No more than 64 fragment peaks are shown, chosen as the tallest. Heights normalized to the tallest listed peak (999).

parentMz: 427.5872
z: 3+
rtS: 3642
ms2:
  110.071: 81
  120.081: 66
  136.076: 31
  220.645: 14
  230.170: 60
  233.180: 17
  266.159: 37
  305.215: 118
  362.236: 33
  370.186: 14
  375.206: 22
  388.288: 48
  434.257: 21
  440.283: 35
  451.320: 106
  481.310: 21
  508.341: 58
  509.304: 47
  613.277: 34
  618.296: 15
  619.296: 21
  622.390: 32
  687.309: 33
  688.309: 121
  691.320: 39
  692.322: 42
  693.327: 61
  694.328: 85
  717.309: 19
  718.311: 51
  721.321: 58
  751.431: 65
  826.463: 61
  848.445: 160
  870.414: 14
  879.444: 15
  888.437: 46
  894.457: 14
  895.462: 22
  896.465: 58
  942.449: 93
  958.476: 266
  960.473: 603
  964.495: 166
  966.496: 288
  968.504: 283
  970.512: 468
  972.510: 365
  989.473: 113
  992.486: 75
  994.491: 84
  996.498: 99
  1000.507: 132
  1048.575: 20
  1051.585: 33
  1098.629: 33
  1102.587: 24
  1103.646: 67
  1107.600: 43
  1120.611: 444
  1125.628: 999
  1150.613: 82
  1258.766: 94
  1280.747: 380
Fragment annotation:
451.320: y1 +K(tmtpro)
508.341: y2 +G
622.390: y3 +N
751.431: y4 +E
1280.747: prec
305.215: intact tag
Match: (tmtpro)-APGENGK(tmtpro) - 0.90
Modified residues: a TMTpro tag on the N-terminus and a TMTpro tag on K7 | Chemical formula: C43[13C]14H95N11[15N]4O17 | Theoretical neutral mass: 1279.7381 Da | Precursor mass error: +1.3 ppm | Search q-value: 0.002 | Residues whose order the peaks leave open: A1-G3

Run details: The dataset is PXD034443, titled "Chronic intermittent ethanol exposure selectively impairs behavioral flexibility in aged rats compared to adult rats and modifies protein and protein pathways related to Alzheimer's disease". Biological source: Rattus norvegicus. Sample details: material: hippocampus; time: young adult (8 weeks old at start); tmt mix: ethanol gavage and water gavage rats; fraction: 10. The protease used was trypsin. Recorded on Q Exactive HF.